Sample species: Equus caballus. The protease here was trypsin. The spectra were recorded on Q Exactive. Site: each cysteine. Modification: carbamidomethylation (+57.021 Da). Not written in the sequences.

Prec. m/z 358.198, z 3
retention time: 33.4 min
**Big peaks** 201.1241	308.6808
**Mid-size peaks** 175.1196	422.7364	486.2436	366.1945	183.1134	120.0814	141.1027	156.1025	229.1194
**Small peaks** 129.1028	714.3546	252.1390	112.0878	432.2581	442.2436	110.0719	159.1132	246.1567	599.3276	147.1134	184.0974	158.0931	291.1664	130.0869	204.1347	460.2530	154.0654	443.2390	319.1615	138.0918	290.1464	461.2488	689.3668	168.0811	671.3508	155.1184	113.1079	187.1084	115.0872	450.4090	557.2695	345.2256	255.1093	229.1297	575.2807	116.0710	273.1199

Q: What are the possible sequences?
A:
1. DLLDIGRDR [0.99]

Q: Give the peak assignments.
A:
175.1196: y1 +R
290.1464: y2 +D
252.1390: y4^2 +GR
308.6808: y5^2 +I
366.1945: y6^2 +D
422.7364: y7^2 +L
229.1194: b2 +DL
158.0931: y1-17
273.1199: y2-17
486.2436: y4-17
599.3276: y5-17
714.3546: y6-17
201.1241: a2
442.2436: internal DIGR
112.0878: imm R-17